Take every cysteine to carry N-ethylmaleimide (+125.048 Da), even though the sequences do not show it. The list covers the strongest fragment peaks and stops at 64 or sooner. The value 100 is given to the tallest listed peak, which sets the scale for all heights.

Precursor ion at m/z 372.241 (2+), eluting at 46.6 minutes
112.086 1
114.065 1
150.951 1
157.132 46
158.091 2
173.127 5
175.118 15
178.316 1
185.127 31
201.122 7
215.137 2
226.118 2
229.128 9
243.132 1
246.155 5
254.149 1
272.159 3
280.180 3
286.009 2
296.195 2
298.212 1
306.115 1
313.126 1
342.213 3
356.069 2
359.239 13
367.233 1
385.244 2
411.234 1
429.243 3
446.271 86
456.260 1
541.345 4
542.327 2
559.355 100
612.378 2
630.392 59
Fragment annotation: y1 (175.118); y2 (246.155); y3 (359.239); y4 (446.271); y5 (559.355); y5++ (280.180); y6 (630.392); b2 (185.127); b3 (298.212); b4 (385.244); y1-NH3 (158.091); y2-NH3 (229.128); y3-NH3 (342.213); y4-NH3 (429.243); y5-H2O (541.345); y5-NH3 (542.327); y6-H2O (612.378); b4-H2O (367.233); a2 (157.132); int. IS-CO (173.127); int. IS (201.122); int. AIS-H2O (254.149); int. AIS (272.159); Imm-R-NH3 (112.086)
Matches: {"LAISIAR": "50%", "LALSIAR": "50%"}
These differ only by I and L, which have the same mass.

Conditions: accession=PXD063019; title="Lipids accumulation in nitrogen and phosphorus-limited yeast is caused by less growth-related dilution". The study's record names Yarrowia lipolytica and Rhodotorula toruloides. The sample: strain: IFO0880; material: cells; method: label-free data-dependent acquisition, Orbitrap Fusion Lumos. The enzyme used for digestion was trypsin. Method used for fragmentation: HCD.